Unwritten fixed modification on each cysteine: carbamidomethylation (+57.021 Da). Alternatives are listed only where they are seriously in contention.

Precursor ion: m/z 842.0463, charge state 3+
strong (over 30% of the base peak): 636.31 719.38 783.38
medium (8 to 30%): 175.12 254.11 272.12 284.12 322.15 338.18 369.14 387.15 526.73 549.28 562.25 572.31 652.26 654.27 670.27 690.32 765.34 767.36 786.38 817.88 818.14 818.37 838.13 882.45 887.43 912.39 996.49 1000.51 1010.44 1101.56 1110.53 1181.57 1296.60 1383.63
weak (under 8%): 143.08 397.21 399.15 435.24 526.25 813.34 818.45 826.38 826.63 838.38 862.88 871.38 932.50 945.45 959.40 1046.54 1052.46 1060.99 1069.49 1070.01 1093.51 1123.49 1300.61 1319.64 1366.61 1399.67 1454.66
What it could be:
- (+42.01)-TQDPDAIEGTASDANNVFSNLM(+15.99)R: 0.80
- none of these: 0.20
Precursor neutral mass: 2523.117 Da
Fragment ions: 175.12: y1 | 322.15: y2 | 435.24: y3 | 549.28: y4 | 636.31: y5 | 783.38: y6 | 882.45: y7 | 996.49: y8 | 1110.53: y9 | 1181.57: y10 | 1296.60: y11 | 1383.63: y12 | 1454.66: y13 | 1069.49: y20(2+) | 272.12: b2 | 387.15: b3 | 670.27: b6 | 912.39: b8 | 572.31: y5-64 | 719.38: y6-64 | 818.45: y7-64 | 932.50: y8-64 | 1046.54: y9-64 | 1093.51: y9-17 | 1319.64: y12-64 | 1366.61: y12-17 | 862.88: y16-17(2+) | 1060.99: y20-17(2+) | 254.11: b2-18 | 369.14: b3-18 | 652.26: b6-18 | 765.34: b7-18 | 1052.46: b10-18 | 1123.49: b11-18 | 284.12: int PDA | 397.21: int PDAI | 399.15: int DPDA | 526.25: int PDAIE

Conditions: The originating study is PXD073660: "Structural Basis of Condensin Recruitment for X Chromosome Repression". The sample analysed here came from Caenorhabditis elegans. Experimental condition: treatment: BS3 cross-linking; dose: 0.5 mM BS3; extract: in-gel trypsin digest of cross-linked bands. Protease used: trypsin. Acquired on Orbitrap Ascend.